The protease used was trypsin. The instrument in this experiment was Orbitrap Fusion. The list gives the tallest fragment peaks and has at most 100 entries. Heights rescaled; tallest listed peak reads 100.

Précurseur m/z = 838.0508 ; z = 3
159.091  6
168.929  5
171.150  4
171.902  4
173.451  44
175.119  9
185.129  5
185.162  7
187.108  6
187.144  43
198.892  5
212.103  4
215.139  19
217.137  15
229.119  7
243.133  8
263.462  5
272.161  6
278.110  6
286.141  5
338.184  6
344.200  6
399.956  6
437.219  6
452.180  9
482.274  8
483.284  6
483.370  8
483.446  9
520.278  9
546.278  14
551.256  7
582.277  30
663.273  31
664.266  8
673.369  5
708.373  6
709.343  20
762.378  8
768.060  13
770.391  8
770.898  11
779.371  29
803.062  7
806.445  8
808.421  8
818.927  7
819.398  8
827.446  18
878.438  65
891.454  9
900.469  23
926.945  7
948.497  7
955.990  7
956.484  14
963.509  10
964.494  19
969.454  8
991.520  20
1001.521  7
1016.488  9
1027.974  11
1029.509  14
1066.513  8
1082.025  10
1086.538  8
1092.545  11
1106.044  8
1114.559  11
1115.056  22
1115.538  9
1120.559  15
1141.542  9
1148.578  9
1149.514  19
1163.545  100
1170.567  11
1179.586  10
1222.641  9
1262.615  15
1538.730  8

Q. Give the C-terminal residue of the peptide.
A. The residue is arginine (R).

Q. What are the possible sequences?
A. TLGWDSDQAFEVPEEVYAHYR
Chance of being right: 99%
Runners-up: none

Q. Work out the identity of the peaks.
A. 1163.545: y9, 187.144: a2, 582.277: y9++, 709.343: y5, 215.139: b2, 1149.514: y19++, 1262.615: y10, 546.278: y4, 1027.974: y17++, 175.119: y1, 1066.513: y8, 1538.730: y12, 808.421: y6, 926.945: y15++, 338.184: y2, 272.161: b3, 159.091: W immonium